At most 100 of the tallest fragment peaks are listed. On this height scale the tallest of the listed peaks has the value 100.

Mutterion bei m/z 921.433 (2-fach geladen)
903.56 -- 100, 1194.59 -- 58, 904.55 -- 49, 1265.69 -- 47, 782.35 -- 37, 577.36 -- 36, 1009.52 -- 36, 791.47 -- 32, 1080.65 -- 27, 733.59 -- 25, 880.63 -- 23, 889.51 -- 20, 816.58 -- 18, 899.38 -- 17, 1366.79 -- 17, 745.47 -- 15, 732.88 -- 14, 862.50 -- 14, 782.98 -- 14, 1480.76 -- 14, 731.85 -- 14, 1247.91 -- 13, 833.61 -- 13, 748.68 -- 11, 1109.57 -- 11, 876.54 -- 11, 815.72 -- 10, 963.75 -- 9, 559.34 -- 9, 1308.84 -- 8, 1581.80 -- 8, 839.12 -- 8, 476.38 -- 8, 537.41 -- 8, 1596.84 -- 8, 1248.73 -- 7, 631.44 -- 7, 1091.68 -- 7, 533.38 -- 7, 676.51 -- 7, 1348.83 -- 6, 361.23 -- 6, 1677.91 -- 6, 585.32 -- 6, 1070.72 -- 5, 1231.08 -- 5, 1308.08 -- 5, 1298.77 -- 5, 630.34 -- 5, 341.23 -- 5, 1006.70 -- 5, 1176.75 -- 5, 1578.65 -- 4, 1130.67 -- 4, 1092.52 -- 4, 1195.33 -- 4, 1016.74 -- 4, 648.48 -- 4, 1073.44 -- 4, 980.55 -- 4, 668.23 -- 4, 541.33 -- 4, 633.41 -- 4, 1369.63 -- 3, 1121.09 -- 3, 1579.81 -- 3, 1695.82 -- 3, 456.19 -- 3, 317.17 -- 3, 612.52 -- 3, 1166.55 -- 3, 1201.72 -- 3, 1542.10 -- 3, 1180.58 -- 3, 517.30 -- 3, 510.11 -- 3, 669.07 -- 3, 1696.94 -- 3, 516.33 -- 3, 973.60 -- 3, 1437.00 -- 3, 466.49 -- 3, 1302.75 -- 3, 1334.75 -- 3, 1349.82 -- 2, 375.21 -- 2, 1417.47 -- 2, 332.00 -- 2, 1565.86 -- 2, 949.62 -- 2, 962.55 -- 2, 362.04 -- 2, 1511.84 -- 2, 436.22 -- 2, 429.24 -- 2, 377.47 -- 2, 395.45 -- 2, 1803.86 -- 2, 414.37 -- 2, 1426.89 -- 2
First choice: IFTNTANAM(+15.99)EGVTDDVK
Confidence: secure
Competing matches: none in contention
Formula: C77H124N20O30S
Calculated monoisotopic mass: 1840.8513 Da
Intensity explained: 50%
Bond coverage: 12 of 16
Precursor neutral mass: 1840.851 Da
Residues whose order the peaks leave open: I1-F2, N4-T5, V12-D14
Explained peaks: 361.23 y3 | 362.04 y3 isotope | 559.34 b5-H2O or y5-H2O | 577.36 y5 or b5 | 630.34 b6-H2O | 631.44 b6-NH3 | 633.41 y12^2+ | 648.48 b6 | 676.51 y6 | 731.85 y14-H2O^2+ | 733.59 y7 | 745.47 b7-NH3 | 782.35 y15-H2O^2+ | 791.47 y15^2+ | 816.58 b8-NH3 | 833.61 b8 | 862.50 y8 | 962.55 b9-H2O | 980.55 b9 | 1009.52 y9 | 1080.65 y10 | 1091.68 b10-H2O | 1109.57 b10 | 1166.55 b11 | 1194.59 y11 | 1265.69 y12 | 1366.79 y13 or b13 | 1480.76 y14 | 1581.80 y15 | 1596.84 b15 | 1677.91 b16-H2O | 1695.82 b16 | 1696.94 b16 isotope

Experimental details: The sample is from Staphylococcus aureus subsp. aureus str. Newman. Sample conditions: strain: Newman; material: cells; medium: chemically defined medium without methionine; treatment: methionine addition after methionine deprivation; dose: 10 mM methionine. The peptides come from proteins digested with trypsin. Fragment m/z values are accurate only to about 0.5.